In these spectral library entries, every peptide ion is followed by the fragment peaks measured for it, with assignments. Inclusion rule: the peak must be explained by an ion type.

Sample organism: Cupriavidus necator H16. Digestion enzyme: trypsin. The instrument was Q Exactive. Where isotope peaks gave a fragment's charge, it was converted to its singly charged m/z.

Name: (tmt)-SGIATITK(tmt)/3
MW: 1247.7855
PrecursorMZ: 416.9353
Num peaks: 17
187.145 14 internal TI-CO
215.140 3 internal TI
230.162 3 y2-H2O^2+
230.171 51 intact tag
317.204 6 b1
346.230 3 y4^2+
374.226 30 b2
376.278 51 y1
459.315 29 a3
477.326 100 y2
487.310 59 b3
530.352 6 a4
558.347 53 b4
590.410 12 y3
631.399 7 a5
641.384 30 b5-H2O
659.394 24 b5
P(correct): 0.99